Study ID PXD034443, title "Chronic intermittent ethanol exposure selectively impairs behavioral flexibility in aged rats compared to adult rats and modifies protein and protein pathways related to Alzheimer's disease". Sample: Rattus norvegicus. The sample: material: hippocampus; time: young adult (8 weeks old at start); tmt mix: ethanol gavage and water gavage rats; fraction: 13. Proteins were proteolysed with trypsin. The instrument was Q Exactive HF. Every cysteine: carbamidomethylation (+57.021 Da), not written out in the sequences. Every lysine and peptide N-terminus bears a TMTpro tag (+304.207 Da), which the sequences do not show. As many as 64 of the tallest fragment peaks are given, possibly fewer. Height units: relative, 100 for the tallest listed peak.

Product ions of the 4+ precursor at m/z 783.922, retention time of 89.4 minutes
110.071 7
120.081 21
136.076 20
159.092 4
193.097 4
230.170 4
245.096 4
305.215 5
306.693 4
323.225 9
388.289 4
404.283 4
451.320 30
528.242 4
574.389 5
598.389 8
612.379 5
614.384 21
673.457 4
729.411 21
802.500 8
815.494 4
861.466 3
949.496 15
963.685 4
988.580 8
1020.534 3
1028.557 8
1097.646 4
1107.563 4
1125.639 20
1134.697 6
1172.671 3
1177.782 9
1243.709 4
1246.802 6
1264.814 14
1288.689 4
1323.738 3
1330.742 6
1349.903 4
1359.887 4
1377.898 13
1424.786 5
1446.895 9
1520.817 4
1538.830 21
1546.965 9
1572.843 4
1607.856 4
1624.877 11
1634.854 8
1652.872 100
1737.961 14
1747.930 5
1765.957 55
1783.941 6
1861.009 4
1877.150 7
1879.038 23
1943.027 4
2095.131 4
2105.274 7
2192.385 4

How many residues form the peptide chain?
22 residues long.

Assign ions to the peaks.
ion	m/z
y1 +K	451.320
y2 +Y	614.384
y3 +D	729.411
y5 +GY	949.496
y6 +A	1020.534
y7 +S	1107.563
b1 +V	404.283
b3 +GL	574.389
b4 +V	673.457
b5 +E	802.500
b6 +W	988.580
b7 +H	1125.639
b9 +PT	1323.738
b10 +T	1424.786
b11 +N	1538.830
b12 +N	1652.872
b13 +I	1765.957
b14 +L	1879.038
b11-H2O	1520.817
b12-H2O	1634.854
b16-H2O	2095.131
a7	1097.646
a12	1624.877
a13	1737.961
internal PTTNN	528.242
H immonium	110.071
F immonium	120.081
Y immonium	136.076
W immonium	159.092
tag ion	305.215

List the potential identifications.
VGLVEWHPTTNNILFSAGYDYK, 99%